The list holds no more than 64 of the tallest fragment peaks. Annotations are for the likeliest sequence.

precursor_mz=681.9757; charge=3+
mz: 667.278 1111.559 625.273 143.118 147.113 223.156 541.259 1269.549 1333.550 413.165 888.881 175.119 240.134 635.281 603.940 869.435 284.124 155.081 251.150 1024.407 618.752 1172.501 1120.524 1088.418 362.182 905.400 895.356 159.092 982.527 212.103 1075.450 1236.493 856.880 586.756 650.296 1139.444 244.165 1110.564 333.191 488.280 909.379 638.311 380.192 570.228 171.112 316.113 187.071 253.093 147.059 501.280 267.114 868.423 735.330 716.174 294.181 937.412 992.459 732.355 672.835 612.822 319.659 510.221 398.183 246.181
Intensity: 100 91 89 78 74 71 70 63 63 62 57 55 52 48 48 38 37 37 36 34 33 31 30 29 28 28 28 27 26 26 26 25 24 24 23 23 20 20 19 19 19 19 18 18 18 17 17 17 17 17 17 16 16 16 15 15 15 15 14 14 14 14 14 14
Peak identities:
mz,ion
143.118,a2
147.113,y1
171.112,b2
284.124,internal PGE
294.181,y2
316.113,internal GEE
413.165,internal PGEE
541.259,internal PGEEK
570.228,y9++
586.756,y10-CH4SO++
618.752,y10++
625.273,y16+++
635.281,y11-CH4SO++
638.311,internal PGEEKP
667.278,y11++
735.330,y6
856.880,y15-CH4SO++
888.881,y15++
895.356,y7
937.412,y16++
1075.450,y9-CH4SO
1139.444,y9
1172.501,y10-CH4SO
1236.493,y10
1269.549,y11-CH4SO
1333.550,y11
Putative peptide: GIPGEEKPPPM[+15.9949]C[+57.0215]GHC[+57.0215]SFK
Reliability: very likely
Modified residues: oxidation on M11, carbamidomethylation on C12 and carbamidomethylation on C15
Chemical formula: C87H134N24O27S3
Precursor error: +2.0 ppm
Bond coverage: 9 of 17

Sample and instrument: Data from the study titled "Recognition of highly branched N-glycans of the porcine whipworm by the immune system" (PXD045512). Biological source: Trichuris suis. The protease here was trypsin. Note that the instrument was Q Exactive.